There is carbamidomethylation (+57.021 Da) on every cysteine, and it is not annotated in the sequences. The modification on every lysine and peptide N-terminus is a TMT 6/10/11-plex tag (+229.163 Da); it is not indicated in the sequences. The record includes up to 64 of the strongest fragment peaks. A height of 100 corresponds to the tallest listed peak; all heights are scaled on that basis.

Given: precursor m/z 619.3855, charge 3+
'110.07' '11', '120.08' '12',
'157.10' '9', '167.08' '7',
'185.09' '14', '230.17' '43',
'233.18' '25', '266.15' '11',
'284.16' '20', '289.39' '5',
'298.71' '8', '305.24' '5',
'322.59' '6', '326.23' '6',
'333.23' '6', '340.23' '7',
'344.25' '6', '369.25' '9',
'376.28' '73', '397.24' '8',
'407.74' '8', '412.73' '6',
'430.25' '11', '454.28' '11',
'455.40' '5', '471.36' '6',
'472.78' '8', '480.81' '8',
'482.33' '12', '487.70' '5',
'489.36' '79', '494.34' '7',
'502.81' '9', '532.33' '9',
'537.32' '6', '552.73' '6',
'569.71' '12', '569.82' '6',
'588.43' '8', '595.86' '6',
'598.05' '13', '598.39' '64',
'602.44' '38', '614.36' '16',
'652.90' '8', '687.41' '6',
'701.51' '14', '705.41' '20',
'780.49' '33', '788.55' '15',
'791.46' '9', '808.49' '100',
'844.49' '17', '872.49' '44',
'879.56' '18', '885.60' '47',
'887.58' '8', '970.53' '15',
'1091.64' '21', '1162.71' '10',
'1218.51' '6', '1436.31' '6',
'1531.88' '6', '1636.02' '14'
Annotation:
376.28 → y1
489.36 → y2
602.44 → y3
701.51 → y4
788.55 → y5
885.60 → y6
298.71 → b3^2
872.49 → b5
482.33 → b2-NH3
808.49 → b5-CH4SO
1091.64 → b8-CH4SO
471.36 → a2
844.49 → a5
598.05 → precursor-CH4SO^3
266.15 → int VPS-H2O
284.16 → int VPS
397.24 → int PSVI
230.17 → cleaved tag
Suggested sequence: RLPM[+15.9949]EVPSVILK, 99%
Modified residues: oxidation on M4
Calculated monoisotopic mass: 1855.1371 Da
Precursor mass error: -1.3 ppm
Intensity explained: 53%
Organism: Mus musculus
Order not fixed by the main ion series: R1-P3, M4-E5

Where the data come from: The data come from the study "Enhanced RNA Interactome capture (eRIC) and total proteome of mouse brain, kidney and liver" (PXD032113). Sample origin: Mus musculus. The sample: strain: C57BL/6J; genotype: wild type. Digested with trypsin. Spectra were acquired on Orbitrap Fusion Lumos.